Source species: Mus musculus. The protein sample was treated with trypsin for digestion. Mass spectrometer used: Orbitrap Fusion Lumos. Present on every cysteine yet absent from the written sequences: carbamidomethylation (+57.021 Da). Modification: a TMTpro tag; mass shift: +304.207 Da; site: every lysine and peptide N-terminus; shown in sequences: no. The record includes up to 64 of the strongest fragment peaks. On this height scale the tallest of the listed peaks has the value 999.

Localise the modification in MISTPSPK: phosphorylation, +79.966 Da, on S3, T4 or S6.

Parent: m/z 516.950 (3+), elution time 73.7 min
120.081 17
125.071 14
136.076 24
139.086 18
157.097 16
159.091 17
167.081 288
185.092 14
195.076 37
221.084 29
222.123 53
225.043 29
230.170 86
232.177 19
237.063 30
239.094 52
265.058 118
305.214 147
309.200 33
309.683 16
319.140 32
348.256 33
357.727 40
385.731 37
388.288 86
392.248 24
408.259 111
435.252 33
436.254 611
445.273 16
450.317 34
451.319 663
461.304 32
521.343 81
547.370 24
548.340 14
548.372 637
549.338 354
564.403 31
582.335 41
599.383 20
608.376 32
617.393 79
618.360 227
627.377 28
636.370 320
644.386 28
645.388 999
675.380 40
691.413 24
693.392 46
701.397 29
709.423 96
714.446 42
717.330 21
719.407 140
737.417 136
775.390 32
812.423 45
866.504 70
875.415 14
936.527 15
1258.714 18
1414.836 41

The site that agrees with b4+ at 737.417 and y4+ at 812.423 is S6 and not T4. The assignment to S6 agrees with b3+ at 636.370, b4+ at 737.417 and y4+ at 812.423, while the assignment to S3 does not. The peptide is MISTPS(ph)PK, with the modification on S6.

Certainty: near certain
What each peak is: PS(ph)-CO internal = 237.063, PS(ph) internal = 265.058, whole tag = 305.214, y3-H3PO4++ = 309.200, y4-H3PO4++ = 357.727, a1+ = 408.259, b1+ = 436.254, y1+ = 451.319, a2+ = 521.343, y2+ = 548.372, b2+ = 549.338, a3+ = 608.376, y3-H3PO4+ = 617.393, b3-H2O+ = 618.360, b3+ = 636.370, a4+ = 709.423, y4-H3PO4+ = 714.446, b4-H2O+ = 719.407, b4+ = 737.417, y4+ = 812.423